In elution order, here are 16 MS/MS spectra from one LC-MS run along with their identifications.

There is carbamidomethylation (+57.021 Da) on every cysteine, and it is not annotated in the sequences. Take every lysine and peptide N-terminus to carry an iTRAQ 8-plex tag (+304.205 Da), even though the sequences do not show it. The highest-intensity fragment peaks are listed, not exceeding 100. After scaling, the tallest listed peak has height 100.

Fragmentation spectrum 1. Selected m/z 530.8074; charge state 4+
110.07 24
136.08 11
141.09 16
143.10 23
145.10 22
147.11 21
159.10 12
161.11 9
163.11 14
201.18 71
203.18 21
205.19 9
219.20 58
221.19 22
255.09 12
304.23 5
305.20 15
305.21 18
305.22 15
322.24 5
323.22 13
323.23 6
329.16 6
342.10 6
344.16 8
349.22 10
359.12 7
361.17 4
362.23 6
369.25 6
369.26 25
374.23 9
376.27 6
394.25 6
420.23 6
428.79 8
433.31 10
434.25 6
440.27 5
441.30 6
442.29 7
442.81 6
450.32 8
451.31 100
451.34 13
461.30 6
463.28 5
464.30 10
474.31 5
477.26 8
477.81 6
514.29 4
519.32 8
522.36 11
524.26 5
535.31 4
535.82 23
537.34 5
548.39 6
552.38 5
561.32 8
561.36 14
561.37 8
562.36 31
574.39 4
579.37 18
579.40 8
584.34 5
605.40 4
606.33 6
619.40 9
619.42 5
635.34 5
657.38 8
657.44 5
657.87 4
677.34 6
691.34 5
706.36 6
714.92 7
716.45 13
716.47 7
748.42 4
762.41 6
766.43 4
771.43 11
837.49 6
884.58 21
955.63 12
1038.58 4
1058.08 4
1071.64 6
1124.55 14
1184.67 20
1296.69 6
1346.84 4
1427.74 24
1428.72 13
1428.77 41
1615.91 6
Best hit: KFADNEDLQK - very high
Modified residues: only the fixed ones; Molecular formula: C73[13C]21H154N23[15N]3O28; Monoisotopic mass: 2119.2041 Da; Error: -1.7 ppm; Explained intensity: 29%; Residues the ladder does not order: none
Fragment assignments:
internal DNE	359.12
b1 2+	369.26
y1-H2O	433.31
y1	451.31
b4 2+	535.82
y2-NH3	562.36
y2	579.37
b5-NH3 2+	584.34
b6 2+	657.38
b7-NH3 2+	706.36
b8-H2O 2+	762.41
b8 2+	771.43
b2	884.58
b3	955.63
b5	1184.67
b6-NH3	1296.69
b7	1428.77

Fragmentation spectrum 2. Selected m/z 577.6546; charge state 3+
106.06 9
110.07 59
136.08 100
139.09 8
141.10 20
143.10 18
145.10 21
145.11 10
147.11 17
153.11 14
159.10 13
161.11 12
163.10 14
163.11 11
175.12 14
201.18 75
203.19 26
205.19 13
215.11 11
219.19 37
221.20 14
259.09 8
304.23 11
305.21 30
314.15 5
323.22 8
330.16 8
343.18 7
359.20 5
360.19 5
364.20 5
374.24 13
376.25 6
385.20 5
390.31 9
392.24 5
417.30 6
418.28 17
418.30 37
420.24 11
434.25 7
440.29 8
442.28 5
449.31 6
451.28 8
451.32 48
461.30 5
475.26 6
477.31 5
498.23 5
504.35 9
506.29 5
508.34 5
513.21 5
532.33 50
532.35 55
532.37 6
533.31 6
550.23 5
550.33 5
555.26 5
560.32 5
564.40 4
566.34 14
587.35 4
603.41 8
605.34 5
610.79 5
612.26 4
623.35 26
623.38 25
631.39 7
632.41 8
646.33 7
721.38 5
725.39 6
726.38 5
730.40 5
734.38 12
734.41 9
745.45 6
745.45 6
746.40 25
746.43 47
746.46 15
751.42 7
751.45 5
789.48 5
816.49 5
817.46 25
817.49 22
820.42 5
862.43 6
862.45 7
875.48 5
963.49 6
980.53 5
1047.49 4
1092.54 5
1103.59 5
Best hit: LNVDAYQGDK - very high
Modified residues: only the fixed ones; Molecular formula: C62[13C]14H123N19[15N]2O24; Monoisotopic mass: 1729.9460 Da; Error: -2.3 ppm; Explained intensity: 31%; Residues the ladder does not order: V3-D4, Q7-G8
Fragment assignments:
immonium Y	136.08
tag ion	305.21
a1	390.31
b1	418.30
y1	451.32
a2	504.35
b2	532.35
y2	566.34
a3	603.41
y4-NH3	734.38
b4	746.43
y4	751.42
a5	789.48
b5	817.46
b6-NH3	963.49
b6	980.53

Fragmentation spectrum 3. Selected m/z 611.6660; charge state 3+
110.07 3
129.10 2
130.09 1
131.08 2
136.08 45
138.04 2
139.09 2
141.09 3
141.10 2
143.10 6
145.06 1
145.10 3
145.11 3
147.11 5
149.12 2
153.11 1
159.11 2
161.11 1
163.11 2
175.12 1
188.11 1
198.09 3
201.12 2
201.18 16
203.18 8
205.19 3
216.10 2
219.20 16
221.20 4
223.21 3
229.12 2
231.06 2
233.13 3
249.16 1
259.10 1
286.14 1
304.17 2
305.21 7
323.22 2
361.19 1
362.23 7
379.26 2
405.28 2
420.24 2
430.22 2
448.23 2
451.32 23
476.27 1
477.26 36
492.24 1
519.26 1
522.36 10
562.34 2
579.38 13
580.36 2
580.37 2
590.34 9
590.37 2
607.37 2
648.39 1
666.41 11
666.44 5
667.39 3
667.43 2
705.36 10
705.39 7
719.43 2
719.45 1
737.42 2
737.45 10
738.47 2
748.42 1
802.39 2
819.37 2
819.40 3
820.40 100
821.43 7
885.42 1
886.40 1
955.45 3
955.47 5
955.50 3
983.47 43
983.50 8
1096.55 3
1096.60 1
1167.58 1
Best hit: GDIDDYLASGAK - very high
Modified residues: only the fixed ones; Molecular formula: C66[13C]14H129N19[15N]2O27; Monoisotopic mass: 1831.9777 Da; Error: -0.8 ppm; Explained intensity: 66%; Residues the ladder does not order: none
Fragment assignments:
immonium Y	136.08
internal SG	145.06
internal DI-CO	201.12
internal DI	229.12
internal DD	231.06
tag ion	305.21
b1	362.23
y1	451.32
b2	477.26
y2	522.36
a3	562.34
y3	579.38
b3	590.34
y4-H2O	648.39
y4	666.41
b4	705.36
y5-H2O	719.43
y5	737.45
b5-H2O	802.39
b5	820.40
a6	955.47
b6	983.47
b7	1096.55
b8	1167.58

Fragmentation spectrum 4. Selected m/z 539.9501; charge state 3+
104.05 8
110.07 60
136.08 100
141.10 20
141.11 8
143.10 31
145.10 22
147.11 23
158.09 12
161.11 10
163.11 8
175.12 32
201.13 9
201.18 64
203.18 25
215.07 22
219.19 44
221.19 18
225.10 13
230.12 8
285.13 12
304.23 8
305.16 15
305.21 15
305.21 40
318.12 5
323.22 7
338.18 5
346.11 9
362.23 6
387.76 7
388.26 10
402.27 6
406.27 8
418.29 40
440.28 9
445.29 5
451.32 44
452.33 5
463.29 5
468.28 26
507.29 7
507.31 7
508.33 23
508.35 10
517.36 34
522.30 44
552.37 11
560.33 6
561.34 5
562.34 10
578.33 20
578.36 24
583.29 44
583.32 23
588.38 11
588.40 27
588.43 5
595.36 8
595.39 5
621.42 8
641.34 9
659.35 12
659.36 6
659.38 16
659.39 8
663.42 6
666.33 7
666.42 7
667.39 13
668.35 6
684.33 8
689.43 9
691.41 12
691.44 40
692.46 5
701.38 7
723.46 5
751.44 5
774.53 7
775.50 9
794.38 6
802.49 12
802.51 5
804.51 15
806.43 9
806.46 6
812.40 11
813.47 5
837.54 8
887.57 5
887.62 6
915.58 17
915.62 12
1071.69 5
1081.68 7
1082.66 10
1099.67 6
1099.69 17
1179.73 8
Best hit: YDTQFHSLFR - very high
Modified residues: only the fixed ones; Molecular formula: C68[13C]7H108N19[15N]O20; Monoisotopic mass: 1616.8254 Da; Error: +1.9 ppm; Explained intensity: 21%; Residues the ladder does not order: D2-Q4, S7-F9
Fragment assignments:
immonium H	110.07
immonium Y	136.08
y1-NH3	158.09
y1	175.12
y2-NH3	305.16
internal HSL	338.18
a1	440.28
b1	468.28
y4	522.30
y5	659.36
y6	806.43

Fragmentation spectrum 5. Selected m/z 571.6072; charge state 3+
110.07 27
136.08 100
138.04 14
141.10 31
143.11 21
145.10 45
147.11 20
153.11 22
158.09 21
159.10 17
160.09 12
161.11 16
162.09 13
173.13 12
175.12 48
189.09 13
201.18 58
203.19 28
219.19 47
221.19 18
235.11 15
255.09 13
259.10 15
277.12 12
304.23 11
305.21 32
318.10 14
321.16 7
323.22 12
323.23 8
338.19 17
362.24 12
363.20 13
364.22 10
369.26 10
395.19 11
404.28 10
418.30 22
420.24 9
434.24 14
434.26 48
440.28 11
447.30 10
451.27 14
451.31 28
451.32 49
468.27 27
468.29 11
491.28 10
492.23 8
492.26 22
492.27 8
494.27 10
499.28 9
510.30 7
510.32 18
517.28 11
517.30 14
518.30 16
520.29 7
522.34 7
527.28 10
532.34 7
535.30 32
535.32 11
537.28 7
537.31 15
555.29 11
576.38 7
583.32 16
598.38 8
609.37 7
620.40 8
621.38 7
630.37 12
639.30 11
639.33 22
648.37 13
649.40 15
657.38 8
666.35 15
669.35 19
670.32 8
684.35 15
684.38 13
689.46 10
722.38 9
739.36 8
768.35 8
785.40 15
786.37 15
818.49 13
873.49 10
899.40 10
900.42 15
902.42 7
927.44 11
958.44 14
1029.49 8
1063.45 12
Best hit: YSEAGDFFETSR - very high
Modified residues: only the fixed ones; Molecular formula: C69[13C]7H109N18[15N]O26; Monoisotopic mass: 1711.7996 Da; Error: +0.1 ppm; Explained intensity: 22%; Residues the ladder does not order: S2-E3, G5-D6, T10-S11
Fragment assignments:
immonium Y	136.08
y1-NH3	158.09
y1	175.12
tag ion	305.21
y3	363.20
a1	440.28
b1	468.27
y4	492.23
b2-H2O	537.31
y5	639.30
b3-H2O	666.35
b3	684.35
y6-H2O	768.35
y6	786.37
b6	927.44
y8	958.44

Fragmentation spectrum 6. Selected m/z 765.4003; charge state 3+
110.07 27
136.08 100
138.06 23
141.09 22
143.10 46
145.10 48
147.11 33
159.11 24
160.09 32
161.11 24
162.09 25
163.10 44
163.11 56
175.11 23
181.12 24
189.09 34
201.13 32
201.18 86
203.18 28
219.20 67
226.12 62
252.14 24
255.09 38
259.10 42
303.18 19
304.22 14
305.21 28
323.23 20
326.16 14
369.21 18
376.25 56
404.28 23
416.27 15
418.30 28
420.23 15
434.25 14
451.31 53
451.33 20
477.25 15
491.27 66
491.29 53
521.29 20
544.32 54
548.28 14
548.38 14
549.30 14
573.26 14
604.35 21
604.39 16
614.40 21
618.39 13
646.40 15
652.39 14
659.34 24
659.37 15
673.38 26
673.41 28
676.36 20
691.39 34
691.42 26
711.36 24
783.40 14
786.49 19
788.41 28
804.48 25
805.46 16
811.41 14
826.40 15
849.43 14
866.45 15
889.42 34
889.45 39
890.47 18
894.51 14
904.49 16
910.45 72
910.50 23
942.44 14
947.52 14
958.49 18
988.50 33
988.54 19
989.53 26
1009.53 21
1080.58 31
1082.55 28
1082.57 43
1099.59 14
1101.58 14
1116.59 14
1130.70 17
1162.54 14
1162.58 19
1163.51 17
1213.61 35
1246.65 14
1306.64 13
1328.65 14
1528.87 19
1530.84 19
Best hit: ANLSIYDPQVTEDQIQR - very high
Modified residues: only the fixed ones; Molecular formula: C92[13C]7H160N27[15N]O34; Monoisotopic mass: 2293.1857 Da; Error: -2.9 ppm; Explained intensity: 16%; Source protein: UDP-glucose 6-dehydrogenase (Ahy_A04g017558, A0A445DBF2); Organism: Arachis hypogaea; Residues the ladder does not order: N2-Y6, T11-E12, Q16-R17
Fragment assignments:
immonium Y	136.08
y2	303.18
b1	376.25
y3	416.27
y4	544.32
y5	659.34
b4-NH3	673.38
y7	889.45
y8	988.50
y9	1116.59
y10	1213.61
y11	1328.65

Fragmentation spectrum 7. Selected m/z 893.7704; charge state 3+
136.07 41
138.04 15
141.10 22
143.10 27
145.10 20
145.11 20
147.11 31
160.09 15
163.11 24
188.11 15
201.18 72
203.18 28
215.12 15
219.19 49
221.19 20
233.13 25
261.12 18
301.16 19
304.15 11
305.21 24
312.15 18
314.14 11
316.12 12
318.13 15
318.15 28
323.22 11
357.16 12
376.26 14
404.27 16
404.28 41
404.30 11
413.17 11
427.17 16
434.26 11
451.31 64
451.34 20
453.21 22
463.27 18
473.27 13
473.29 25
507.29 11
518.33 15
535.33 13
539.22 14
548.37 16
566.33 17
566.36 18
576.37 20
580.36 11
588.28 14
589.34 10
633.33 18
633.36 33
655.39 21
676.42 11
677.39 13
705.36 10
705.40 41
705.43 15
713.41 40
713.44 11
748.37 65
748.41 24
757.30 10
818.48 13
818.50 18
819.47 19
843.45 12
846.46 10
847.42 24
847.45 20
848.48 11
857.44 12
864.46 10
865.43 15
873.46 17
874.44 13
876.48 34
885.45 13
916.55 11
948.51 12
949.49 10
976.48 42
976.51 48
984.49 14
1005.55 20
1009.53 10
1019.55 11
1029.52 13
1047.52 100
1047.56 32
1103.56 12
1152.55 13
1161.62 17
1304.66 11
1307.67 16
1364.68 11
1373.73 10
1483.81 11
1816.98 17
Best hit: VNDDVEAPYGYM(+15.99)EYFDK - very high
Modified residues: oxidation on M12; Molecular formula: C107[13C]14H175N25[15N]2O39S; Monoisotopic mass: 2678.2672 Da; Error: +8.3 ppm; Explained intensity: 27%; Residues the ladder does not order: P8-Y9, M12-E13
Fragment assignments:
immonium Y	136.07
b1	404.28
y1	451.31
b2	518.33
y2	566.33
b3	633.36
y3	713.41
b4	748.37
b5	847.45
y4	876.48
b6	976.48
b7-H2O	1029.52
b7	1047.52
y6	1152.55
b9	1307.67
b10	1364.68

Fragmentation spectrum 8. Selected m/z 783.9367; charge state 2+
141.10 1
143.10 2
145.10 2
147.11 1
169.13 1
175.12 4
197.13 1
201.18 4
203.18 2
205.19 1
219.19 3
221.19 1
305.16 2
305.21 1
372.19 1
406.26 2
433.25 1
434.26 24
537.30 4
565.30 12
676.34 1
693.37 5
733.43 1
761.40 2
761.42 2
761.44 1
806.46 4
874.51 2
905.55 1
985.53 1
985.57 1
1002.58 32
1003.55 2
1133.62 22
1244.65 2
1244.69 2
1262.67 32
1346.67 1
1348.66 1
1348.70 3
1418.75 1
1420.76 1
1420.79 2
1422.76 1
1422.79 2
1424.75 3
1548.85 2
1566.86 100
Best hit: EMPVIGGSGLFR - high
Modified residues: only the fixed ones; Molecular formula: C63[13C]7H115N18[15N]O19S; Monoisotopic mass: 1565.8543 Da; Error: +2.9 ppm; Explained intensity: 72%; Residues the ladder does not order: P3-V4, G6-F11
Fragment assignments:
y1	175.12
y2-NH3	305.16
a1	406.26
b1	434.26
a2	537.30
b2	565.30
y7-NH3	676.34
y7	693.37
b4	761.42
y8	806.46
b5	874.51
y10	1002.58
y11	1133.62
parent	1566.86

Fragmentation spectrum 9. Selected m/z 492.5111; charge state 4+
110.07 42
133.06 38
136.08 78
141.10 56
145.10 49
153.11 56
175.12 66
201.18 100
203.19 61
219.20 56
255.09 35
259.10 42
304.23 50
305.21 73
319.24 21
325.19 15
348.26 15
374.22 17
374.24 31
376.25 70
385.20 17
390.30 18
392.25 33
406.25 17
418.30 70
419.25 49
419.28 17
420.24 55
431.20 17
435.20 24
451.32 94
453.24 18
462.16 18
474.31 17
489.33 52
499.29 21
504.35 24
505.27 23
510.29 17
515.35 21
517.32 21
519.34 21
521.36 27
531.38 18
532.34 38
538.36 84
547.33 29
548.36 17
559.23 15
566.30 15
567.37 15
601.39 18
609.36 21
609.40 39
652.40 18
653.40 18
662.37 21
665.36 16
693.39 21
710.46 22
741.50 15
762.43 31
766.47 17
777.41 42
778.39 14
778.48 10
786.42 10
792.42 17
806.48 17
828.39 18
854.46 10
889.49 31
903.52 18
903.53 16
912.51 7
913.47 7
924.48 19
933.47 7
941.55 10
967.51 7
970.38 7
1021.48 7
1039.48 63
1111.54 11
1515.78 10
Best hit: LEDDFDAFTASK - very high
Modified residues: only the fixed ones; Molecular formula: C74[13C]14H135N19[15N]2O29; Monoisotopic mass: 1966.0145 Da; Error: +0.4 ppm; Explained intensity: 20%; Source protein: UspA domain-containing protein (Ahy_B08g092864, A0A444Y4T5); Organism: Arachis hypogaea; Residues the ladder does not order: E2-D3, A7-F8
Fragment assignments:
a1	390.30
b1	418.30
y1	451.32
a2	519.34
y2	538.36
y3	609.40
b3	662.37
y4	710.46
b4	777.41
b5	924.48
b6-H2O	1021.48
b6	1039.48

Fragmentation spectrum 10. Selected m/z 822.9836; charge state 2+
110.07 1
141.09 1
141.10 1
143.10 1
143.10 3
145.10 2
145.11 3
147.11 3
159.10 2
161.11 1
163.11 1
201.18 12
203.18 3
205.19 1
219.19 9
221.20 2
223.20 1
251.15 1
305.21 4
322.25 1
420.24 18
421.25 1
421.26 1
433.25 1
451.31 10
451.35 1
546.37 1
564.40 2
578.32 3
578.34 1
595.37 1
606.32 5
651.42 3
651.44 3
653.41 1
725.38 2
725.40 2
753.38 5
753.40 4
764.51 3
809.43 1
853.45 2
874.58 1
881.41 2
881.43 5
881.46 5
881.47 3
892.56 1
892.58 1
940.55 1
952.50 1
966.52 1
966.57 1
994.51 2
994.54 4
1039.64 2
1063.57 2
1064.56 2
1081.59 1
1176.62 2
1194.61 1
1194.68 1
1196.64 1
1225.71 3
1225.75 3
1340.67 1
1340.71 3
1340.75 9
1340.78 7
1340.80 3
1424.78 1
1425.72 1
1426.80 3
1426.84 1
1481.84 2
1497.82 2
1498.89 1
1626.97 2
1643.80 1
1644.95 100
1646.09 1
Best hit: DWFQLSLK - very high
Modified residues: only the fixed ones; Molecular formula: C64[13C]14H121N17[15N]2O19; Monoisotopic mass: 1643.9497 Da; Error: +1.8 ppm; Explained intensity: 56%; Residues the ladder does not order: none
Fragment assignments:
tag ion	305.21
b1	420.24
y1	451.31
y2	564.40
a2	578.32
b2	606.32
y3	651.44
a3	725.40
b3	753.38
y4	764.51
a4	853.45
y5-H2O	874.58
b4	881.46
y5	892.58
b5	994.54
y6	1039.64
b7-H2O	1176.62
y7	1225.71
parent	1644.95

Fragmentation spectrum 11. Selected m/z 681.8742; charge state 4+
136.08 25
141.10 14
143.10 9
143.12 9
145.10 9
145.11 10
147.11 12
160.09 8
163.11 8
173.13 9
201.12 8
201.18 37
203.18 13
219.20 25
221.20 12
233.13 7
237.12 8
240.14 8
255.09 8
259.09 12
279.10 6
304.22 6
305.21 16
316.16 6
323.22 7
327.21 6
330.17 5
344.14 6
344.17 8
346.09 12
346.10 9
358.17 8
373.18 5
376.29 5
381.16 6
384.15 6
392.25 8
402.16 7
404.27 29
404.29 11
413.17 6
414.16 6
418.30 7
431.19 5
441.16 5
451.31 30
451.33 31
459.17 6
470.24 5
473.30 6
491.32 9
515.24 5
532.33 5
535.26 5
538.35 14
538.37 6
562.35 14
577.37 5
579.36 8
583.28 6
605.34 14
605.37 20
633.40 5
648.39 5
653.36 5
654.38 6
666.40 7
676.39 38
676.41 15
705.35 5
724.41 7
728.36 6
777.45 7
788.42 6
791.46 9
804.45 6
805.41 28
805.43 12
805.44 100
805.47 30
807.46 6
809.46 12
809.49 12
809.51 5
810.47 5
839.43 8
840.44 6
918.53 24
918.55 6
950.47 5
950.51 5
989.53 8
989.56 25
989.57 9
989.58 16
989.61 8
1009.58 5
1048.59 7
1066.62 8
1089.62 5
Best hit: VSNAEIAVLDNDLGSIETQK - very high
Modified residues: only the fixed ones; Molecular formula: C103[13C]14H198N30[15N]2O41; Monoisotopic mass: 2723.4803 Da; Error: -4.6 ppm; Explained intensity: 25%; Residues the ladder does not order: V8-L13, S15-I16, E17-Q19
Fragment assignments:
a1	376.29
internal SNAE	402.16
b1	404.27
y1	451.33
b2-H2O	473.30
b2	491.32
y2-NH3	562.35
a3	577.37
b3	605.37
a4	648.39
b4	676.39
b5-NH3	788.42
y4-H2O	791.46
b5	805.43
y4	809.46
b6	918.53
b7	989.56
y6	1009.58
y7-H2O	1048.59
y7	1066.62

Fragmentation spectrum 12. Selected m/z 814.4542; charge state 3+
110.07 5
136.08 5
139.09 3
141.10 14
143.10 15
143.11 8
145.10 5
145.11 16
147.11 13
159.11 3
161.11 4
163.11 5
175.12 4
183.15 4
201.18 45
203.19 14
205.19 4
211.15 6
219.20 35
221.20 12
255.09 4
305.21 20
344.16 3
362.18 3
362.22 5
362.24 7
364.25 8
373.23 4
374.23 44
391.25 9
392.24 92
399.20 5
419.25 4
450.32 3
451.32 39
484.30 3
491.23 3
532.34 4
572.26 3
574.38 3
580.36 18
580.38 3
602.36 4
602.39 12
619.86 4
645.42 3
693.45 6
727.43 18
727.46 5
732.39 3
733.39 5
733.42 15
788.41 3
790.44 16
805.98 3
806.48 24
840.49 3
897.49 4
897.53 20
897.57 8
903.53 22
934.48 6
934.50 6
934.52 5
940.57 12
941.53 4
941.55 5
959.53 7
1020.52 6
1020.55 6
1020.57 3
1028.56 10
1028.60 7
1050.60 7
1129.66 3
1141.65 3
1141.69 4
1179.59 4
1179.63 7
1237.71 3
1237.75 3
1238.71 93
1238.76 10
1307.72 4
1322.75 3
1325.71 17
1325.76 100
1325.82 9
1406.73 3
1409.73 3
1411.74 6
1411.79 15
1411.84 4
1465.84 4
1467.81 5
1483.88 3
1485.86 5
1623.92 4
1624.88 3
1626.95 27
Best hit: FLEHQVANYGWVIEK - high
Modified residues: only the fixed ones; Molecular formula: C101[13C]14H173N27[15N]2O29; Monoisotopic mass: 2440.3364 Da; Error: +1.8 ppm; Explained intensity: 9%; Residues the ladder does not order: F1-Q5, V6-Y9, W11-V12
Fragment assignments:
immonium H	110.07
immonium Y	136.08
tag ion	305.21
y1	451.32
y2	580.36
y3	693.45
b10 2+	732.39
b5	959.53
b9	1406.73

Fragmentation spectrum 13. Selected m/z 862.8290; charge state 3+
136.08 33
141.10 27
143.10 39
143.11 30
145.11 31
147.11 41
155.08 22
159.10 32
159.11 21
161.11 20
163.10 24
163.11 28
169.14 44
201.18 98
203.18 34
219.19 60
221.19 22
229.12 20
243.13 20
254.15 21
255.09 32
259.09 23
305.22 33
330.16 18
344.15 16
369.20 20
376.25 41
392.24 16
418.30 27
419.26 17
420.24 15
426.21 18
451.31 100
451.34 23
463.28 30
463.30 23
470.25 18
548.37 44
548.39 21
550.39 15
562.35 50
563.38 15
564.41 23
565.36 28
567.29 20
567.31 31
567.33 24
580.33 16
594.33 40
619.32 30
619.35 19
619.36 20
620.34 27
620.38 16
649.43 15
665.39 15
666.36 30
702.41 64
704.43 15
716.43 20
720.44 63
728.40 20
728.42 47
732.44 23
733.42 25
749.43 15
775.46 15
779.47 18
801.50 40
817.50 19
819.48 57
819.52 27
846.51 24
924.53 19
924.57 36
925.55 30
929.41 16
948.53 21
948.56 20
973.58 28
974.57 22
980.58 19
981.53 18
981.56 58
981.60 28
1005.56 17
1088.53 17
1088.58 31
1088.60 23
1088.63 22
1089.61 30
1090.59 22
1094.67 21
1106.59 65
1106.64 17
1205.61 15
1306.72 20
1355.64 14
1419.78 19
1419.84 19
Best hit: SAVGTVEGTVTSVLGPVYNK - very high
Modified residues: only the fixed ones; Molecular formula: C101[13C]14H192N28[15N]2O36; Monoisotopic mass: 2585.4526 Da; Error: +4.9 ppm; Explained intensity: 24%; Residues the ladder does not order: T5-V6, V10-T11, S12-L14, P16-V17
Fragment assignments:
b1	392.24
y1	451.31
b2	463.28
b3	562.35
y2	565.36
b4	619.36
b5-H2O	702.41
y3	728.42
b6	819.48
y5	924.53
b7	948.53
y6	981.56
b8	1005.56
b9-H2O	1088.58
y19-NH3 2+	1089.61
b9	1106.59
b11	1306.72

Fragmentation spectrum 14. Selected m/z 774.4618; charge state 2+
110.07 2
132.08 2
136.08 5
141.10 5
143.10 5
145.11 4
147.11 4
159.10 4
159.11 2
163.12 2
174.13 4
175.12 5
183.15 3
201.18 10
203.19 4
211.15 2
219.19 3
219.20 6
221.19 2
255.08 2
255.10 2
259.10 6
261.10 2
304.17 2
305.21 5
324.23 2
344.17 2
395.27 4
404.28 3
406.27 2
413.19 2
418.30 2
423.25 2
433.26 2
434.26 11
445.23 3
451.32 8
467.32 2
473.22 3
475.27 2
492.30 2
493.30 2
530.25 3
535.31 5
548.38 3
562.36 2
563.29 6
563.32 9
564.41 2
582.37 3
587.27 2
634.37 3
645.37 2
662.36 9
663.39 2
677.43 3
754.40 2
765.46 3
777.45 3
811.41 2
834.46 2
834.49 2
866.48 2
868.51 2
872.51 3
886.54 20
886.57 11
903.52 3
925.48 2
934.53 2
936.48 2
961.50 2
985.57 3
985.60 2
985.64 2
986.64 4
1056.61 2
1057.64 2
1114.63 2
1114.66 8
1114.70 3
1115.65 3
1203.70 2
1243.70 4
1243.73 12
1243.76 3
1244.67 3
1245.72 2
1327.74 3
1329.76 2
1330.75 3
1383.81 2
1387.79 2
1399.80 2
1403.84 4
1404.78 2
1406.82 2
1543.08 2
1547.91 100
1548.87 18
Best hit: EEVPILAFIGR - very high
Modified residues: only the fixed ones; Molecular formula: C65[13C]7H118N17[15N]O19; Monoisotopic mass: 1546.9026 Da; Error: +4.2 ppm; Explained intensity: 39%; Residues the ladder does not order: P4-I5, I9-R11
Fragment assignments:
b1	434.26
y4-NH3	475.27
y4	492.30
a2	535.31
b2	563.29
a3	634.37
b3	662.36
parent-H2O 2+	765.46
b5	872.51
y8	886.54
b6	985.57
y9	985.60
b7	1056.61
y10	1114.66
b8	1203.70
parent	1547.91

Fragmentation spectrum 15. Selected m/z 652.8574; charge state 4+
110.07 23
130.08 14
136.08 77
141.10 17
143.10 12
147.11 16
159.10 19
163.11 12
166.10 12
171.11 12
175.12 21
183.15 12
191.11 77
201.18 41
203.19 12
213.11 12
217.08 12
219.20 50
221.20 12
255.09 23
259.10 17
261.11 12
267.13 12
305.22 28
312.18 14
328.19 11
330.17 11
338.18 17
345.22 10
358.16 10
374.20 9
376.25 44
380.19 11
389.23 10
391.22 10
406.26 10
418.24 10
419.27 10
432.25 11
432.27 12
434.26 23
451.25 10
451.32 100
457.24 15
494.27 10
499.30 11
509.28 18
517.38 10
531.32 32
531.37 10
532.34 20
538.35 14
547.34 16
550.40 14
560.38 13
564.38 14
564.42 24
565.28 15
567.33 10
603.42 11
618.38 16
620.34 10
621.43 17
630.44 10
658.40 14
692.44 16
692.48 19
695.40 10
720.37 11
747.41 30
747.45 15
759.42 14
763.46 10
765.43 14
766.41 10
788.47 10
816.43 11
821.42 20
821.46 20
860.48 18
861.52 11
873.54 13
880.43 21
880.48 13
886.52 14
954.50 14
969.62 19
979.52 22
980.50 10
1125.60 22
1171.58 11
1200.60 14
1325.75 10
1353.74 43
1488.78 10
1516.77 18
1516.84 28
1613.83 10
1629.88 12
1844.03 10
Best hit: ELAEIHEINYIVDAYVSLGR - very high
Modified residues: only the fixed ones; Molecular formula: C111[13C]7H186N29[15N]O36; Monoisotopic mass: 2607.3851 Da; Error: +5.9 ppm; Explained intensity: 21%; Source protein: Ketose-bisphosphate aldolase class-II family protein (DS421_19g645800, A0A6B9V6H0); Organism: Arachis hypogaea; Residues the ladder does not order: I5-I8, V12-D13, A14-Y15, L18-R20
Fragment assignments:
immonium H	110.07
immonium Y	136.08
y3	345.22
internal EIH	380.19
a1	406.26
y4	432.25
b1	434.26
y5	531.32
b2	547.34
b3	618.38
b8 2+	620.34
b4	747.41
y7	765.43
y9	979.52
b9	1353.74
b10	1516.77
b11	1629.88

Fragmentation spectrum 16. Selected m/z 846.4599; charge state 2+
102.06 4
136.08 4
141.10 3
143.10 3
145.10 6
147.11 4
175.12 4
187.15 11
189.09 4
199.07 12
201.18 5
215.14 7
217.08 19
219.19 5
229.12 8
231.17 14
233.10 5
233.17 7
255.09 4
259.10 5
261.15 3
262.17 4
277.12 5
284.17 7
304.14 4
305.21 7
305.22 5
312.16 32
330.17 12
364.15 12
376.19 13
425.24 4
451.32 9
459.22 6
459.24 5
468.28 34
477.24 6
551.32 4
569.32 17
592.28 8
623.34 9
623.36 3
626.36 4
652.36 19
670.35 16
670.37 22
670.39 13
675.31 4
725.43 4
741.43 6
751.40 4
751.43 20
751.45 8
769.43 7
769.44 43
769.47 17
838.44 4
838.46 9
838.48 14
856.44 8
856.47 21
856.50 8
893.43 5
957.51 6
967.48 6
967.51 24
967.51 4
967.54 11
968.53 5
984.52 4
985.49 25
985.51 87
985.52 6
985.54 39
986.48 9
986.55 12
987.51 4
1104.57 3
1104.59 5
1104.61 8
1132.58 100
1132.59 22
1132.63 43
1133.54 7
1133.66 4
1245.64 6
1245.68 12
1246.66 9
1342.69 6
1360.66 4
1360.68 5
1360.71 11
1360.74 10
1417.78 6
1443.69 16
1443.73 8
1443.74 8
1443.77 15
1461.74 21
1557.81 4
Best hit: YTTVSEFLDTLV - very high
Modified residues: only the fixed ones; Molecular formula: C71[13C]7H122N15[15N]O25; Monoisotopic mass: 1690.8972 Da; Error: +4.7 ppm; Explained intensity: 43%; Residues the ladder does not order: L11-V12
Fragment assignments:
immonium E	102.06
immonium Y	136.08
y2	231.17
internal SEF	364.15
internal FLD	376.19
b1	468.28
b2	569.32
b3-H2O	652.36
b3	670.37
b4-H2O	751.43
b4	769.44
b5-H2O	838.46
b5	856.47
a6	957.51
b6-H2O	967.51
b6	985.51
a7	1104.59
b7	1132.58
b8	1245.68
b9-H2O	1342.69
b9	1360.68
b10-H2O	1443.73
b10	1461.74

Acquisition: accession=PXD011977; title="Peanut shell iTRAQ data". In terms of species, the sample is from Arachis hypogaea. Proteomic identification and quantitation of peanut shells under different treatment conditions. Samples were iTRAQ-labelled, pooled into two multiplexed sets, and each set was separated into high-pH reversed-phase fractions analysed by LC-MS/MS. Experimental condition: run type: fraction series; material: shell; extract: high-pH reversed-phase peptide fraction; itraq channels: mixed treatment conditions. The peptides come from proteins digested with trypsin. The peptides were measured on TripleTOF 5600.